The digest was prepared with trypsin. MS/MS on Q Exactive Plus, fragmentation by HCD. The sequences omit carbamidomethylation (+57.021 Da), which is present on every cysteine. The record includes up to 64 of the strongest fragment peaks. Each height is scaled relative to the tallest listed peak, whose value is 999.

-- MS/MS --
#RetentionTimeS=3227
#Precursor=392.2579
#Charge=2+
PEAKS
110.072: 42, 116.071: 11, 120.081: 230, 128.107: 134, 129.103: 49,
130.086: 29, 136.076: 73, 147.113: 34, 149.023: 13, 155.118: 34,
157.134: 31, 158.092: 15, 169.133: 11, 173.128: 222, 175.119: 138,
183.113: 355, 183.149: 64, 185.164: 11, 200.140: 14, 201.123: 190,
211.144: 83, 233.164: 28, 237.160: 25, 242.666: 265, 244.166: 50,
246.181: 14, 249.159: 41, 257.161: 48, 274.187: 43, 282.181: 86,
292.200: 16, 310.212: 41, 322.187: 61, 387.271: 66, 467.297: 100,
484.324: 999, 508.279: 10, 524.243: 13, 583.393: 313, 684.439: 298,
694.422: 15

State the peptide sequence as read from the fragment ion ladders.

Charge 2+ and m/z 392.2579 put the neutral mass of the precursor at 782.501 Da.

y fragments, read from the C-terminus, starting with one water and one proton (19.018):
y1 175.119: +156.101 = R
y2 274.187: +99.068 = V
y3 387.271: +113.084 = L/I
y4 484.324: +97.053 = P
y5 583.393: +99.069 = V
y6 684.439: +101.046 = T
The last y ion falls 99.07 short of MH+, which corresponds to V

The matching sequence is VTVPLVR, which has a calculated mass of 782.501 Da. Note that the steps do not separate L from I.

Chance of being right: 99%
Annotation: 484.324: y(4), 183.113: b(2)-H2O, 583.393: y(5), 684.439: y(6), 242.666: y(4)++, 173.128: a(2), 201.123: b(2), 175.119: y(1), 467.297: y(4)-NH3, 282.181: b(3)-H2O, 211.144: int PL, 387.271: y(3), 183.149: int PL-CO, 257.161: y(2)-NH3, 274.187: y(2), 310.212: int VPL, 292.200: y(5)++, 158.092: y(1)-NH3